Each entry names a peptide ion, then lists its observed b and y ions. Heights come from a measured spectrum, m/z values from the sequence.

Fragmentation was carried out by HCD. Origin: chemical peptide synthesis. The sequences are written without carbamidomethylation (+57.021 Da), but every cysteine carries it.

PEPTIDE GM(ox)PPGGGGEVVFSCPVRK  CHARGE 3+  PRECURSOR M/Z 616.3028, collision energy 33
147.113 4 "y(1)", 205.064 21 "b(2)", 303.214 1 "y(2)", 330.187 4 "y(5) 2+", 373.703 4 "y(6) 2+", 447.237 11 "y(7) 2+",
496.771 2 "y(8) 2+", 499.335 23 "y(4)", 659.366 13 "y(5)", 696.359 1 "y(13) 2+", 724.869 10 "y(14) 2+", 746.398 29 "y(6)",
773.396 45 "y(15) 2+", 821.922 100 "y(16) 2+", 893.466 29 "y(7)", 895.440 3 "y(17) 2+", 992.535 12 "y(8)", 1091.603 4 "y(9)",
1448.731 3 "y(14)"

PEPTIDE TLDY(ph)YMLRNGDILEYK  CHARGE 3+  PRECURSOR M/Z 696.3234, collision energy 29
147.113 6 "y(1)", 215.139 16 "b(2)", 310.176 17 "y(2)", 330.166 3 "b(3)", 439.219 3 "y(3)", 552.303 3 "y(4)",
554.293 4 "y(9) 2+", 610.835 2 "y(10) 2+", 665.387 6 "y(5)", 676.356 4 "y(11) 2+", 711.792 3 "b(11) 2+", 757.887 8 "y(12) 2+",
879.402 11 "y(13) 2+", 936.916 100 "y(14) 2+", 951.478 3 "y(8)", 993.458 8 "y(15) 2+"

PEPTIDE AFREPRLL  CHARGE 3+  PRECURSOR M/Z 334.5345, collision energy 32
132.102 15 "y(1)", 219.113 2 "b(2)", 245.186 6 "y(2)", 249.674 2 "y(4) 2+", 252.632 2 "b(4) 2+", 375.214 9 "b(3)",
379.209 31 "b(6) 2+", 392.245 31 "y(6) 2+", 401.287 11 "y(3)", 465.780 100 "y(7) 2+", 498.340 83 "y(4)", 504.257 11 "b(4)",
601.309 1 "b(5)", 627.382 16 "y(5)"

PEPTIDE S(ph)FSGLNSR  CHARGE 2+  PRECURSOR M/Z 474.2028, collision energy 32
175.119 24 "y(1)", 262.151 21 "y(2)", 315.074 9 "b(2)", 317.169 1 "y(6) 2+", 376.194 74 "y(3)", 402.106 4 "b(3)",
489.278 50 "y(4)", 546.299 100 "y(5)", 633.331 98 "y(6)", 780.400 6 "y(7)"

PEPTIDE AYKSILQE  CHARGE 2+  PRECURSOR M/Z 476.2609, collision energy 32
148.060 100 "y(1)", 235.108 19 "b(2)", 276.119 34 "y(2)", 338.705 2 "b(6) 2+", 363.203 16 "b(3)", 389.203 9 "y(3)",
450.235 29 "b(4)", 563.319 80 "b(5)", 676.403 77 "b(6)", 717.414 67 "y(6)", 804.461 10 "b(7)", 880.477 12 "y(7)"

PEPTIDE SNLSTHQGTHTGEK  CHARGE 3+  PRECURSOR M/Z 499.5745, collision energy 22
147.113 3 "y(1)", 202.082 37 "b(2)", 315.166 10 "b(3)", 434.225 1 "y(4)", 497.739 10 "y(9) 2+", 548.263 16 "y(10) 2+",
571.283 1 "y(5)", 582.773 6 "b(11) 2+", 591.779 86 "y(11) 2+", 648.321 100 "y(12) 2+", 675.805 5 "b(13) 2+", 705.342 10 "y(13) 2+",
729.353 3 "y(7)", 857.411 1 "y(8)"

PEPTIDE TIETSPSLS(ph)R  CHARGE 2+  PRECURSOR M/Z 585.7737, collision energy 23
175.119 5 "y(1)", 215.139 94 "b(2)", 320.147 5 "y(5) 2+", 342.117 4 "y(2)", 344.182 30 "b(3)", 445.229 12 "b(4)",
478.708 14 "y(8) 2+", 532.261 11 "b(5)", 535.250 3 "y(9) 2+", 542.233 4 "y(4)", 639.286 60 "y(5)", 726.318 28 "y(6)",
827.366 57 "y(7)", 956.408 100 "y(8)"

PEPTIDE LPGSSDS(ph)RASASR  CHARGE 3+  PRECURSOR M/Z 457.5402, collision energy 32
175.119 75 "y(1)", 211.144 37 "b(2)", 262.151 9 "y(2)", 268.166 7 "b(3)", 324.183 44 "y(6) 2+", 333.188 16 "y(3)",
407.682 53 "y(7) 2+", 491.257 56 "y(5)", 508.711 14 "y(9) 2+", 552.227 53 "y(10) 2+", 557.257 11 "b(6)", 629.265 100 "y(12) 2+"

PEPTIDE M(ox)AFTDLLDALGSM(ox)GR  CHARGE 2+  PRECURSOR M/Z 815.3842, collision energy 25
175.119 2 "y(1)", 219.080 53 "b(2)", 232.140 9 "y(2)", 366.148 60 "b(3)", 379.176 8 "y(3)", 466.208 17 "y(4)",
467.196 15 "b(4)", 523.229 91 "y(5)", 582.223 23 "b(5)", 636.313 37 "y(6)", 695.307 28 "b(6)", 706.348 8 "y(13) 2+",
707.350 43 "y(7)", 808.391 22 "b(7)", 822.377 100 "y(8)", 923.418 14 "b(8)", 935.461 75 "y(9)", 994.455 18 "b(9)",
1048.546 32 "y(10)", 1107.539 15 "b(10)", 1163.573 44 "y(11)", 1164.561 11 "b(11)", 1264.620 72 "y(12)", 1398.628 1 "b(13)",
1411.689 32 "y(13)", 1482.726 4 "y(14)"

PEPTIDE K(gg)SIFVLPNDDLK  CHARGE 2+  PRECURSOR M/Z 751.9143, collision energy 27
147.113 3 "y(1)", 260.197 4 "y(2)", 330.177 6 "b(2)", 375.224 2 "y(3)", 443.261 13 "b(3)", 507.293 26 "b(8) 2+",
590.330 6 "b(4)", 604.294 1 "y(5)", 689.398 11 "b(5)", 701.346 35 "y(6)", 802.482 22 "b(6)", 814.430 22 "y(7)",
913.499 12 "y(8)", 1013.578 100 "b(8)", 1060.567 22 "y(9)", 1173.651 13 "y(10)", 1243.632 2 "b(10)", 1260.683 6 "y(11)",
1356.716 1 "b(11)"

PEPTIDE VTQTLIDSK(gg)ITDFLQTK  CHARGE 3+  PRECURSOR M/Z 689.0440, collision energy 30
147.113 15 "y(1)", 201.123 44 "b(2)", 248.160 22 "y(2)", 329.182 4 "b(3)", 376.219 15 "y(3)", 430.230 12 "b(4)",
489.303 17 "y(4)", 543.314 12 "b(5)", 604.338 17 "y(9) 2+", 636.372 32 "y(5)", 647.854 12 "y(10) 2+", 705.367 19 "y(11) 2+",
751.398 38 "y(6)", 761.909 26 "y(12) 2+", 818.451 22 "y(13) 2+", 852.446 100 "y(7)", 868.975 32 "y(14) 2+", 933.004 17 "y(15) 2+",
965.530 52 "y(8)", 983.528 20 "y(16) 2+", 1207.668 6 "y(9)", 1294.700 10 "y(10)", 1409.727 20 "y(11)", 1522.811 6 "y(12)"

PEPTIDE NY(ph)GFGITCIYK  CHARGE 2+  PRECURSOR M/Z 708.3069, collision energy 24
147.113 23 "y(1)", 310.176 21 "y(2)", 358.080 83 "b(2)", 415.101 31 "b(3)", 423.260 4 "y(3)", 562.170 35 "b(4)",
583.291 15 "y(4)", 619.191 4 "b(5)", 684.339 65 "y(5)", 732.275 12 "b(6)", 797.423 14 "y(6)", 854.444 95 "y(7)",
1001.512 27 "y(8)", 1058.534 100 "y(9)", 1106.438 8 "b(9)", 1269.501 5 "b(10)"